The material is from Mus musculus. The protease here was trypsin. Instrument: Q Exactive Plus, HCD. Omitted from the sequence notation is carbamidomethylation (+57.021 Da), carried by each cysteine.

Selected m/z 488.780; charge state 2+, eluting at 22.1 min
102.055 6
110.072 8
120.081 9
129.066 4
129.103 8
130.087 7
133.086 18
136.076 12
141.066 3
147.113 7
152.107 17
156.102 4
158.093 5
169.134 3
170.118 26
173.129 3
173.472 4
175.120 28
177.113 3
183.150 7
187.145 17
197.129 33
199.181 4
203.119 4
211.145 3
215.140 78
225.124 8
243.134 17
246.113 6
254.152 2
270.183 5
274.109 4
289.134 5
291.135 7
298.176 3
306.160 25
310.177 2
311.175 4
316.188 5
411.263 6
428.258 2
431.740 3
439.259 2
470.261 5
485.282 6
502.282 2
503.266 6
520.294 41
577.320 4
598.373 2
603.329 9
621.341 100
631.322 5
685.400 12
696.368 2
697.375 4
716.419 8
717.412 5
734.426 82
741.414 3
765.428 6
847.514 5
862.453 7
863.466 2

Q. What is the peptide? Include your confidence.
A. ELLTK(hib)MR
Estimated confidence: 90%

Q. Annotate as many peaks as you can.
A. 102.055 = a1 | 158.093 = y1-NH3 | 175.120 = y1 | 215.140 = a2 | 225.124 = b2-H2O | 243.134 = b2 | 289.134 = y2-NH3 | 298.176 = internal TK(hib)-H2O | 306.160 = y2 | 311.175 = y4 2+ | 316.188 = internal TK(hib) | 439.259 = b4-H2O | 502.282 = y3-H2O | 503.266 = y3-NH3 | 520.294 = y3 | 603.329 = y4-H2O | 621.341 = y4 | 716.419 = y5-H2O | 734.426 = y5 | 847.514 = y6

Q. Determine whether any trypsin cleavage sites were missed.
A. Missed sites: 0.

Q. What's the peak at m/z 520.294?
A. m/z 520.294 is labelled y3, which refers to the last 3 residues (KMR), charge 1+.

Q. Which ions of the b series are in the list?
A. b2.

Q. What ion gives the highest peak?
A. The peak at m/z 621.341 belongs to y4, i.e. the last 4 residues (TKMR), charge 1+.